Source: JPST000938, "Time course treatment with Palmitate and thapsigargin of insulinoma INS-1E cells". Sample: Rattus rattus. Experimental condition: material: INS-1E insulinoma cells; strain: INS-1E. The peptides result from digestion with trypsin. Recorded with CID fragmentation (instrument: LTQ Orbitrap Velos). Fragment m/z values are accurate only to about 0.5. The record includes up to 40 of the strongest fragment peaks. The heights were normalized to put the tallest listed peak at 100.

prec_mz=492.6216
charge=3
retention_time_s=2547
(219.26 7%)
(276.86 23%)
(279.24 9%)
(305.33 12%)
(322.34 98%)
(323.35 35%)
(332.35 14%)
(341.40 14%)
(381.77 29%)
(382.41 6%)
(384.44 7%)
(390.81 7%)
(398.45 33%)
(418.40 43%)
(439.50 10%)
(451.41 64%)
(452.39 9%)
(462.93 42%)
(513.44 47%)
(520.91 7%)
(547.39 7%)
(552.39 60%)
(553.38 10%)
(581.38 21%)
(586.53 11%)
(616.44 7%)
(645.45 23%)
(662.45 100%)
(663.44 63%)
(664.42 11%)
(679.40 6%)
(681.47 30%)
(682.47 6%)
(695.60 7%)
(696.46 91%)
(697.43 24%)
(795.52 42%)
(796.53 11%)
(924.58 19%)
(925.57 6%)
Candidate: (+304.21)-LYDVETK(+304.21) (almost certain, 99%)
Mods: an iTRAQ 8-plex tag on the N-terminus and an iTRAQ 8-plex tag on K7 | Molecular formula: C53[13C]14H110N14[15N]2O20 | Backbone bonds with an ion: 6 of 6 | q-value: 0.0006
Fragment ions: 696.46 b3; 451.41 y1; 552.39 y2; 513.44 b6^2+; 418.40 b1; 795.52 b4; 462.93 b5^2+; 398.45 b4^2+; 681.47 y3; 381.77 y4-18^2+; 697.43 b3 13C; 276.86 y2^2+; 581.38 b2; 924.58 b5; 341.40 y3^2+; 796.53 b4 13C; 439.50 y5-18^2+; 452.39 y1 13C; 520.91 y6-18^2+; 390.81 y4^2+; 925.57 b5 13C; 679.40 b3-17; 682.47 y3 13C